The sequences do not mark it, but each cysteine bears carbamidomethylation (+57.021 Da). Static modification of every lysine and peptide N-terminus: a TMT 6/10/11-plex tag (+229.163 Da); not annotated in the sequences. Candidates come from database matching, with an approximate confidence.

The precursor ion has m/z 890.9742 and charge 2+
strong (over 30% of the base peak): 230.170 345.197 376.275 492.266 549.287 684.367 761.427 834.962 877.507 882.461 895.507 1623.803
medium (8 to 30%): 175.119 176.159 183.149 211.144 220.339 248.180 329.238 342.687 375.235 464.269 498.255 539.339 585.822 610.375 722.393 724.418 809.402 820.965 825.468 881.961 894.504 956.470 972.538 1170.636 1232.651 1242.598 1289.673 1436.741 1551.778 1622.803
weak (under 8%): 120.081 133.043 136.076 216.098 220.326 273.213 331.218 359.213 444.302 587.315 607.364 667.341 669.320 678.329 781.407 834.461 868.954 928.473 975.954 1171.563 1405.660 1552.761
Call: DFGPYFTNAYK
Estimated probability: 0.99
Modified residues: only the fixed ones
Calculated mass: 1779.9238 Da
Precursor error: +5.7 ppm
Cleavages seen: 9 of 10
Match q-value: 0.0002
Protein's organism: Oceanidesulfovibrio marinus
Observed mass: 1779.934 Da
Annotation: 376.28: y1 +K; 539.34: y2 +Y; 610.38: y3 +A; 724.42: y4 +N; 825.47: y5 +T; 972.54: y6 +F; 1232.65: y8 +PY; 1289.67: y9 +G; 1436.74: y10 +F; 345.20: b1 +D; 492.27: b2 +F; 549.29: b3 +G; 809.40: b5 +PY; 956.47: b6 +F; 1171.56: b8 +TN; 1242.60: b9 +A; 1405.66: b10 +Y; 464.27: a2; 781.41: a5; 928.47: a6; 881.96: prec-H2O++; 882.46: prec-NH3++; 120.08: imm(F); 136.08: imm(Y); 230.17: whole tag

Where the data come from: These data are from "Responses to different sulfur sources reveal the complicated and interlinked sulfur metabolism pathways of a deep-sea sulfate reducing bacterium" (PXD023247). The sample analysed here came from Oceanidesulfovibrio marinus. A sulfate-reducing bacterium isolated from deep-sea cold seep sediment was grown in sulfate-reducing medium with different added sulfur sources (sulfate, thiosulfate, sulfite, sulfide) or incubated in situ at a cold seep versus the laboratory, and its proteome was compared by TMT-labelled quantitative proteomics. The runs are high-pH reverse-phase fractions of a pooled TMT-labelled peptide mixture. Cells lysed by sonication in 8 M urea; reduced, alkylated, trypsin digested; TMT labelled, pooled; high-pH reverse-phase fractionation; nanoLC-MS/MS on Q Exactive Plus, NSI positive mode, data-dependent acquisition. Recorded for this sample: run type: fraction series; strain: CS1; material: cells. Proteolytic enzyme: trypsin. These are HCD spectra acquired on Q Exactive Plus.